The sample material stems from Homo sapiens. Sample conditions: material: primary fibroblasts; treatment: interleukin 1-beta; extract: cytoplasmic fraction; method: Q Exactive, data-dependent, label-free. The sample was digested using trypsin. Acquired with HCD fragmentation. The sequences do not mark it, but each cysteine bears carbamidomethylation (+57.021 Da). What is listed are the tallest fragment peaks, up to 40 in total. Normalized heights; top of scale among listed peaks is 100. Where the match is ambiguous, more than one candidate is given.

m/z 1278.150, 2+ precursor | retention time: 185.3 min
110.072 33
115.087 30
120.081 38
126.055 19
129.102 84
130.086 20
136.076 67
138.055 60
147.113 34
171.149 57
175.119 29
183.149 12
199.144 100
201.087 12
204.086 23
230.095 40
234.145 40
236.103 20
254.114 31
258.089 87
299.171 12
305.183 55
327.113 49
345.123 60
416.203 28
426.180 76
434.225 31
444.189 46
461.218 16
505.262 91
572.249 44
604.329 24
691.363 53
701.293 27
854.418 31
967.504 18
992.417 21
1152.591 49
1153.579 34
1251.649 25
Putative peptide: VVLPCSVQEYQVGQLYSVAEASK selected as M+1 - highly likely, 90%
Formula: C113H180N28O37S
From protein: Phosphatidylinositol transfer protein beta isoform (PITPNB, P48739)
Protein positions: 9-31
Protein's organism: Homo sapiens
Measured neutral mass: 2554.285 Da (M+1 peak)
Order taken from the database: L3-Q11, G13-Q14
Explained peaks: 199.144 -> b2; 505.262 -> y5; 258.089 -> internal PC; 129.102 -> y1-H2O; 136.076 -> Imm-Y; 345.123 -> internal PCS; 171.149 -> a2; 305.183 -> y3; 691.363 -> y7; 327.113 -> internal PCS-H2O; 1152.591 -> y11; 444.189 -> internal PCSV; 572.249 -> internal PCSVQ; 234.145 -> y2; 230.095 -> internal PC-CO; 147.113 -> y1; 434.225 -> y4; 854.418 -> y8; 701.293 -> internal PCSVQE; 1251.649 -> y12; 604.329 -> y6; 130.086 -> y1-NH3; 967.504 -> y9; 299.171 -> internal GQL; 201.087 -> internal AE